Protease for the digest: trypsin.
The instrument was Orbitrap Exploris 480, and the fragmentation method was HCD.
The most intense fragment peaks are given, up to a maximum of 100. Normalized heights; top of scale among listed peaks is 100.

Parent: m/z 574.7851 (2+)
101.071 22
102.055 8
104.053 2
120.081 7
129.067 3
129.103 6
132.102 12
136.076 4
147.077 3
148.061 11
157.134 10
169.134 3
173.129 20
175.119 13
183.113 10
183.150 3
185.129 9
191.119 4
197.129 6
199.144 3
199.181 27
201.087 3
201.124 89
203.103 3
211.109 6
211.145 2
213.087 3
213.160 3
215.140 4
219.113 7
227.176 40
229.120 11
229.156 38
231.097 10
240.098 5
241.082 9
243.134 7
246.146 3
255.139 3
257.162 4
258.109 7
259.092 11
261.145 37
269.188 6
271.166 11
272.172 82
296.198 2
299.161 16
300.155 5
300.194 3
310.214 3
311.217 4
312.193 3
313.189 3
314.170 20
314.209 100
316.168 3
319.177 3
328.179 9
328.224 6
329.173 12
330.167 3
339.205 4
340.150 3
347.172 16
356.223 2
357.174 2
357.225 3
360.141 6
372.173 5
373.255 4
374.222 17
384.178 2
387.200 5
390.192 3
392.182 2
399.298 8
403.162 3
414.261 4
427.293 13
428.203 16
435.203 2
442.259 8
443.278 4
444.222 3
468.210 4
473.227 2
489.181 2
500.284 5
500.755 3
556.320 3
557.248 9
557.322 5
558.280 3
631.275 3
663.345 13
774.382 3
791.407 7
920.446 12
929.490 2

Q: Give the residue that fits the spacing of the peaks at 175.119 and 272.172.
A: The interval measures 97.053 and matches proline (P), residue mass 97.053.

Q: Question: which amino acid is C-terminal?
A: That is arginine (R).

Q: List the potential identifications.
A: EVEQYLDPR - near certain, 99%

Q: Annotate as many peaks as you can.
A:
* 201.124 = a2
* 272.172 = y2
* 101.071 = imm. Q
* 175.119 = y1
* 663.345 = y5
* 920.446 = y7
* 229.120 = b2
* 102.055 = a1
* 791.407 = y6
* 211.109 = b2-H2O
* 387.200 = y3
* 500.284 = y4
* 468.210 = b4-H2O
* 136.076 = imm. Y
* 340.150 = b3-H2O
* 330.167 = a3
* 631.275 = b5-H2O
* 774.382 = y6-NH3
* 392.182 = internal YLD

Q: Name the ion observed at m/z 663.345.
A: The ion at m/z 663.345 is y5, corresponding to the last 5 residues (YLDPR), charge 1+.

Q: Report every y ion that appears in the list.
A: y1, y2, y3, y4, y5, y6 and y7.

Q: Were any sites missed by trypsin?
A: No, none.

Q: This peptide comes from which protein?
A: Maltodextrin phosphorylase (SAMN02745219_00188, A0A1M6AL29, Desulfofundulus thermosubterraneus), residues 485 to 493.